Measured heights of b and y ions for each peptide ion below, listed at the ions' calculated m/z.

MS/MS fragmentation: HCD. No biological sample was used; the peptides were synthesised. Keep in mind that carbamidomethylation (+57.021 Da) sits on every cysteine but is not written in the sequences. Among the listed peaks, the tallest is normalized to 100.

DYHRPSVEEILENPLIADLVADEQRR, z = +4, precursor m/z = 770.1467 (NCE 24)
175.119|1 [y1]
230.143|1 [y3^2+]
279.098|2 [b2]
294.664|5 [y4^2+]
378.675|1 [b6^2+]
416.156|4 [b3]
428.209|4 [b7^2+]
459.279|1 [y3]
492.730|16 [b8^2+]
493.773|3 [y8^2+]
499.279|12 [y13^3+]
537.293|7 [y14^3+]
551.286|2 [y9^2+]
557.252|73 [b9^2+]
572.258|7 [b4]
580.308|1 [y15^3+]
586.805|6 [y10^2+]
588.321|3 [y4]
613.794|86 [b10^2+]
618.002|7 [y16^3+]
643.347|10 [y11^2+]
655.697|4 [y17^3+]
670.336|50 [b11^2+]
699.889|7 [y12^2+]
734.857|47 [b12^2+]
748.415|100 [y13^2+]
756.342|1 [b6]
791.878|36 [b13^2+]
805.436|70 [y14^2+]
836.110|3 [y22^3+]
840.405|1 [b14^2+]
855.411|3 [b7]
869.958|97 [y15^2+]
888.143|10 [y23^3+]
896.947|2 [b15^2+]
926.500|66 [y16^2+]
933.830|12 [y24^3+]
953.489|2 [b16^2+]
983.042|15 [y17^2+]
984.453|5 [b8]
1047.563|9 [y18^2+]
1103.063|1 [b19^2+]
1112.084|3 [y19^2+]
1113.496|13 [b9]
1226.580|11 [b10]
1245.629|1 [b22^2+]
1339.664|3 [b11]
1468.707|3 [b12]
1582.750|2 [b13]

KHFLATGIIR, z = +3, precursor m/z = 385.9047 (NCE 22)
144.605|1 [y2^2+]
175.119|7 [y1]
201.147|4 [y3^2+]
207.118|1 [b3^2+]
229.658|4 [y4^2+]
263.660|7 [b4^2+]
266.161|6 [b2]
280.182|31 [y5^2+]
288.203|40 [y2]
299.179|22 [b5^2+]
315.700|2 [y6^2+]
349.703|15 [b6^2+]
372.242|1 [y7^2+]
378.214|6 [b7^2+]
401.287|22 [y3]
413.230|14 [b3]
434.756|2 [b8^2+]
445.777|1 [y8^2+]
458.309|100 [y4]
514.306|3 [y9^2+]
526.314|12 [b4]
559.356|59 [y5]
597.351|19 [b5]
630.393|20 [y6]
698.398|3 [b6]
743.477|1 [y7]
755.420|5 [b7]
868.504|1 [b8]

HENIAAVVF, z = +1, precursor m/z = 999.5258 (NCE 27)
267.109|14 [b2]
381.152|18 [b3]
494.236|36 [b4]
565.273|40 [b5]
636.310|65 [b6]
735.378|100 [b7]
834.447|62 [b8]

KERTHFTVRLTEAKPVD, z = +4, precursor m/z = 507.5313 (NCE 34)
134.045|49 [y1]
233.113|15 [y2]
258.145|3 [b2]
258.150|3 [b4^2+]
326.680|72 [b5^2+]
330.166|100 [y3]
385.884|4 [b9^3+]
400.214|33 [b6^2+]
414.246|5 [b3]
436.740|2 [y8^2+]
450.738|4 [b7^2+]
457.261|4 [b11^3+]
458.261|8 [y4]
459.258|21 [y12^3+]
500.272|28 [b8^2+]
500.276|28 [b12^3+]
504.944|5 [y13^3+]
514.790|3 [y9^2+]
515.294|6 [b4]
523.955|35 [b13^3+]
529.298|9 [y5]
538.626|2 [y14^3+]
564.325|14 [y10^2+]
566.653|41 [b14^3+]
578.323|3 [b9^2+]
590.660|8 [y15^3+]
599.004|7 [b15^3+]
614.848|48 [y11^2+]
632.027|3 [b16^3+]
633.674|58 [y16^3+]
652.353|15 [b5]
658.341|3 [y6]
685.389|2 [b11^2+]
688.383|29 [y12^2+]
749.910|43 [b12^2+]
785.428|99 [b13^2+]
849.476|10 [b14^2+]

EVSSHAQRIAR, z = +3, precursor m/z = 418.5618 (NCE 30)
175.119|8 [y1]
229.118|1 [b2]
246.156|1 [y2]
258.174|1 [y4^2+]
322.204|6 [y5^2+]
357.722|23 [y6^2+]
359.240|1 [y3]
426.252|33 [y7^2+]
469.768|25 [y8^2+]
504.765|14 [b9^2+]
513.284|100 [y9^2+]
562.818|7 [y10^2+]

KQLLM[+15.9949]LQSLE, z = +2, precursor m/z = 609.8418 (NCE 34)
148.060|100 [y1]
257.161|8 [b2]
261.145|41 [y2]
315.686|35 [b5^2+]
348.177|10 [y3]
370.245|22 [b3]
372.228|8 [b6^2+]
436.257|7 [b7^2+]
479.773|25 [b8^2+]
483.329|31 [b4]
630.364|52 [b5]
743.448|38 [b6]
871.507|23 [b7]
958.539|34 [b8]
1071.623|5 [b9]

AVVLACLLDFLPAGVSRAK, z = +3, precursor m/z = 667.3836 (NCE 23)
171.113|14 [b2]
270.181|28 [b3]
383.265|14 [b4]
393.235|6 [y8^2+]
454.302|6 [b5]
637.367|5 [y12^2+]
693.909|6 [y13^2+]
773.924|32 [y14^2+]
785.463|8 [y8]
809.443|100 [y15^2+]
865.985|50 [y16^2+]
915.519|38 [y17^2+]
1215.681|2 [b11]

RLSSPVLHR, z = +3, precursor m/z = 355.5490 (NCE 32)
156.593|5 [y2^2+]
175.119|57 [y1]
213.135|3 [y3^2+]
270.192|5 [b2]
311.195|3 [y5^2+]
312.178|22 [y2]
357.224|6 [b3]
425.262|62 [y3]
444.257|100 [b4]
524.330|17 [y4]
621.383|6 [y5]
640.378|11 [b6]

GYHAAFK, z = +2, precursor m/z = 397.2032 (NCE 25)
147.113|30 [y1]
221.092|6 [b2]
287.161|100 [y5^2+]
294.181|10 [y2]
358.151|22 [b3]
365.218|8 [y3]
368.692|17 [y6^2+]
429.188|10 [b4]
436.255|38 [y4]
500.225|25 [b5]
573.314|47 [y5]
647.294|18 [b6]

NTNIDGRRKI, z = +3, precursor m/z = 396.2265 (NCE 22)
216.098|12 [b2]
260.197|1 [y2]
315.214|57 [y5^2+]
330.141|1 [b3]
372.727|10 [y6^2+]
429.269|24 [y7^2+]
443.225|1 [b4]
486.291|100 [y8^2+]
536.815|57 [y9^2+]
558.252|1 [b5]

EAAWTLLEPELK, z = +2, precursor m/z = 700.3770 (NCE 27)
147.113|4 [y1]
201.087|16 [b2]
260.197|6 [y2]
272.124|24 [b3]
389.239|1 [y3]
458.203|10 [b4]
471.779|1 [y8^2+]
486.292|51 [y4]
559.251|7 [b5]
564.819|6 [y9^2+]
600.337|1 [y10^2+]
615.335|29 [y5]
672.335|4 [b6]
728.419|52 [y6]
785.419|4 [b7]
841.503|51 [y7]
914.462|3 [b8]
942.551|100 [y8]
1128.630|29 [y9]
1199.667|12 [y10]
1253.641|1 [b11]
1270.704|1 [y11]

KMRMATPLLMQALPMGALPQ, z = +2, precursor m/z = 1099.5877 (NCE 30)
147.076|12 [y1]
244.129|100 [y2]
357.213|10 [y3]
416.244|1 [b3]
587.319|1 [b10^2+]
618.321|2 [b5]
651.348|4 [b11^2+]
686.867|11 [b12^2+]
713.365|16 [y7]
719.369|4 [b6]
743.409|9 [b13^2+]
791.935|2 [b14^2+]
816.422|1 [b7]
826.449|2 [y8]
885.966|4 [b16^2+]
921.485|13 [b17^2+]
929.506|2 [b8]
970.020|2 [y18^2+]
978.027|10 [b18^2+]
1026.553|2 [b19^2+]
1042.590|5 [b9]
1173.630|4 [b10]
1301.689|4 [b11]
1372.726|5 [b12]
1485.810|22 [b13]
1841.962|2 [b17]
1955.046|4 [b18]

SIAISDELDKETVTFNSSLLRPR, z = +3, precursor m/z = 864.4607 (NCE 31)
175.119|4 [y1]
201.123|39 [b2]
272.160|66 [b3]
385.245|6 [b4]
472.277|4 [b5]
695.894|5 [y12^2+]
760.415|6 [y13^2+]
824.462|28 [y14^2+]
881.976|11 [y15^2+]
938.518|14 [y16^2+]
1003.039|18 [y17^2+]
1060.553|21 [y18^2+]
1104.069|100 [y19^2+]
1160.605|24 [b21^2+]
1160.611|24 [y20^2+]
1196.129|41 [y21^2+]

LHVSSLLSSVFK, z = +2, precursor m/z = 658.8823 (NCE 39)
147.113|12 [y1]
251.150|100 [b2]
294.181|25 [y2]
319.187|1 [b6^2+]
350.219|21 [b3]
375.729|1 [b7^2+]
393.250|5 [y3]
419.245|1 [b8^2+]
437.251|1 [b4]
480.282|9 [y4]
524.283|4 [b5]
567.314|11 [y5]
602.340|3 [y11^2+]
637.367|9 [b6]
680.398|5 [y6]
750.451|4 [b7]
837.483|1 [b8]
880.514|3 [y8]
924.515|1 [b9]
967.546|14 [y9]
1066.614|11 [y10]